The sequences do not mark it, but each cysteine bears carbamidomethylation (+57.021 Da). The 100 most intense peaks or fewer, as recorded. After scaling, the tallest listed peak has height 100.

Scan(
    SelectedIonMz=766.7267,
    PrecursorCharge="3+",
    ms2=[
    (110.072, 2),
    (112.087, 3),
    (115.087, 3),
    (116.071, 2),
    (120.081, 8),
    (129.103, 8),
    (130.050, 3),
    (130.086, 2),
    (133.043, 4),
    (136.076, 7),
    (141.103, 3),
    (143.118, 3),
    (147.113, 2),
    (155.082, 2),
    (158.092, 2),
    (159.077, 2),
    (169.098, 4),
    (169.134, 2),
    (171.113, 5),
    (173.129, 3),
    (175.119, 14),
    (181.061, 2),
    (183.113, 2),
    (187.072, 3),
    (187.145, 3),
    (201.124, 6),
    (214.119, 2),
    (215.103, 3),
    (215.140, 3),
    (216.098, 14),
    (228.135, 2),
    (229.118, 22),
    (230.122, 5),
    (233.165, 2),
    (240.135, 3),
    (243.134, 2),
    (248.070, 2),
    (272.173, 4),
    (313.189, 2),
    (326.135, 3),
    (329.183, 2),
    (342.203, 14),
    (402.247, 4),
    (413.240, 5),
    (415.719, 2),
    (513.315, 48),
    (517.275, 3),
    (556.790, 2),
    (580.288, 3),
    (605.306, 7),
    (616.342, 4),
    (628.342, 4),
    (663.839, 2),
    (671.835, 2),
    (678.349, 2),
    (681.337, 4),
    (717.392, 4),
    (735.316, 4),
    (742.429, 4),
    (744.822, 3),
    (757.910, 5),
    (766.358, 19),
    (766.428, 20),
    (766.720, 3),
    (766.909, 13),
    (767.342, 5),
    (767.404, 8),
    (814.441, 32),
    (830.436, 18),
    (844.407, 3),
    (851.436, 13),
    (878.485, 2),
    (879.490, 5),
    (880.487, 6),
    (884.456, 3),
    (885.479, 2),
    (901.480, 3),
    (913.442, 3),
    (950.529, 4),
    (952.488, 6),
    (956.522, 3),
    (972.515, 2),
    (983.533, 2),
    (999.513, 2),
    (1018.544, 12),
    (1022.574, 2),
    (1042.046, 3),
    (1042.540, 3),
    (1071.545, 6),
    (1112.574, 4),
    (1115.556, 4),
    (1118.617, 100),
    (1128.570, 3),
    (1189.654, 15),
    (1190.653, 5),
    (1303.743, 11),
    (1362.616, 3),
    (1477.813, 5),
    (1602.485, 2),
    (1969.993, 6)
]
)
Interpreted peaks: [(175.119, "y1"), (402.247, "y3"), (517.275, "y4"), (616.342, "y5"), (717.392, "y6"), (830.436, "y7"), (415.719, "y7++"), (901.480, "y8"), (972.515, "y9"), (1969.993, "y18"), (1042.046, "y19++"), (216.098, "b2"), (329.183, "b3"), (884.456, "b8"), (983.533, "b9"), (1112.574, "b10"), (556.790, "b10++"), (663.839, "b12++"), (158.092, "y1-NH3"), (112.087, "imm. R-NH3"), (1042.540, "y19++ isotope")]
Sequence: SQLGDRLNVEVDAAP[+15.9949]TVDLNR [low, 60%]
Measured neutral mass: 2297.158 Da

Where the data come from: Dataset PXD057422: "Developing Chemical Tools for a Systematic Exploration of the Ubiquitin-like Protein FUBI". Taxonomy: Homo sapiens. Sample details: strain: HEK293T; material: cell lysate pulldown; extract: neutravidin affinity pulldown. The proteins underwent trypsin digestion. Acquired on Orbitrap Exploris 480. Multiply charged fragments may be listed at their singly charged m/z, since the data were charge-deconvoluted.